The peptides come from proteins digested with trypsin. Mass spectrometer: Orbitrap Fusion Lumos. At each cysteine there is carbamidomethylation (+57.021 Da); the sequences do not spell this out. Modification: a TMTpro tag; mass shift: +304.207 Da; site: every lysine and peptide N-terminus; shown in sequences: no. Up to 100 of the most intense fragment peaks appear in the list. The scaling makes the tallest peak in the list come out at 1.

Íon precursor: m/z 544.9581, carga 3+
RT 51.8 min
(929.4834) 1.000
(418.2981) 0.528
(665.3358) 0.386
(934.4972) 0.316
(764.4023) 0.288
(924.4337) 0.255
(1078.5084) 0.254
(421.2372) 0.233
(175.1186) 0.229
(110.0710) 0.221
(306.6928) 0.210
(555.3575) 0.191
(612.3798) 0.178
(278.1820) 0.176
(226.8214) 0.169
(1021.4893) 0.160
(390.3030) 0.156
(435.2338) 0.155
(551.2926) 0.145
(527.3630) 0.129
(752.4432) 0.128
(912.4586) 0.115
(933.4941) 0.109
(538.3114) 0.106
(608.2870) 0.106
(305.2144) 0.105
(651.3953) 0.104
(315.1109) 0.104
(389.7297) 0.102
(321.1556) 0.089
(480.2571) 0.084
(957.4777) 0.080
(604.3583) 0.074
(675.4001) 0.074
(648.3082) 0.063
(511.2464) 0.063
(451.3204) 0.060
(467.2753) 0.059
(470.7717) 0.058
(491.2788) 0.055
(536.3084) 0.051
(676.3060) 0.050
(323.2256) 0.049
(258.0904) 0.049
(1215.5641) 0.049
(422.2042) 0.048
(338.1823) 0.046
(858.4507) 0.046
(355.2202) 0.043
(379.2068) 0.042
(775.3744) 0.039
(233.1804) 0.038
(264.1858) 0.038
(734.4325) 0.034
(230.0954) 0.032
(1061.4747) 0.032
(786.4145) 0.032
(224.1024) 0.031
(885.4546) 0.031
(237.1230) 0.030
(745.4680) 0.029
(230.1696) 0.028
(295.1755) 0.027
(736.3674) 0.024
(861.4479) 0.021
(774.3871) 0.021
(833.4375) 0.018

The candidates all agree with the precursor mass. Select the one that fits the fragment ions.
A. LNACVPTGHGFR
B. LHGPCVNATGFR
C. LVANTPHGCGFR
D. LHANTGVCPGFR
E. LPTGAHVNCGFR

Answer: B

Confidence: near certain, 99%
Assigned peaks: H immonium at 110.0710; y1+ at 175.1186; int(PC-CO) at 230.0954; int(PC) at 258.0904; b2++ at 278.1820; tag ion at 305.2144; b3++ at 306.6928; int(GPC) at 315.1109; b4++ at 355.2202; y3+ at 379.2068; a1+ at 390.3030; b1+ at 418.2981; b5++ at 435.2338; y4+ at 480.2571; y9++ at 511.2464; a2+ at 527.3630; y5+ at 551.2926; b2+ at 555.3575; y11++ at 608.2870; b3+ at 612.3798; y6-NH3+ at 648.3082; y6+ at 665.3358; y7+ at 764.4023; y8+ at 924.4337; y9+ at 1021.4893; y10-NH3+ at 1061.4747; y10+ at 1078.5084; y11+ at 1215.5641